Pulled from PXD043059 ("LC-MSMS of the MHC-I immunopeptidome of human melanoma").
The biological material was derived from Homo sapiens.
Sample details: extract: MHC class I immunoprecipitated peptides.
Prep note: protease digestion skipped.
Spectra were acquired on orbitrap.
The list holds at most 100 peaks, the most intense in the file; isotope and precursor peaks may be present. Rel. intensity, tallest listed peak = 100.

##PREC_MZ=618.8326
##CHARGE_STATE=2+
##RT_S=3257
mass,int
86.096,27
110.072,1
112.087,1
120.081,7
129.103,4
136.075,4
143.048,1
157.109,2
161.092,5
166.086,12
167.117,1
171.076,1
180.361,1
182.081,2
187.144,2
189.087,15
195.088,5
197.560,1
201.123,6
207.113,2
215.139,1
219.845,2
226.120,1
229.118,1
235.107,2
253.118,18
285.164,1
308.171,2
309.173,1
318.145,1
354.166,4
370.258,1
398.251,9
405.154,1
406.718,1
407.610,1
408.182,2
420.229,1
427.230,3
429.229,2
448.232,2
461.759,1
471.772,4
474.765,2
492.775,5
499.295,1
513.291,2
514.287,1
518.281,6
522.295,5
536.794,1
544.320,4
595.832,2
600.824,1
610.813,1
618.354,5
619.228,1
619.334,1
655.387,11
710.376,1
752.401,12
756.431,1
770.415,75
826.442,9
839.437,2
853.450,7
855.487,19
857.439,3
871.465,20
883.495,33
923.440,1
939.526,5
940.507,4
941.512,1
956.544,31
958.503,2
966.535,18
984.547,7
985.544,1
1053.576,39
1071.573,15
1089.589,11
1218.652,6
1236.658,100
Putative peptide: RQIEKDITSF
Posterior probability: 99%
Mods: none; Formula: C54H89N15O18; Theoretical neutral mass: 1235.6510 Da; Precursor error: -0.3 ppm; Bonds covered: 8 of 9; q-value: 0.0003; From protein: Cytochrome P450 2U1 (CYP2U1, Q7Z449); Location: 288-297; Measured neutral mass: 1235.651 Da
Peak annotations:
166.09: y1
253.12: y2
354.17: y3
710.38: y6
285.16: b2
398.25: b3
655.39: b5
770.42: b6
883.50: b7
984.55: b8
492.78: b8(2+)
1071.57: b9
235.11: y2-18
752.40: b6-18
966.54: b8-18
1053.58: b9-18
370.26: a3
1236.66: parent
161.09: internal TS-28
171.08: internal TS-18
187.14: internal IT-28
189.09: internal TS
201.12: internal DI-28
215.14: internal IT
229.12: internal DI
86.10: imm. L/I
112.09: imm. R-17
120.08: imm. F
985.54: b8 iso1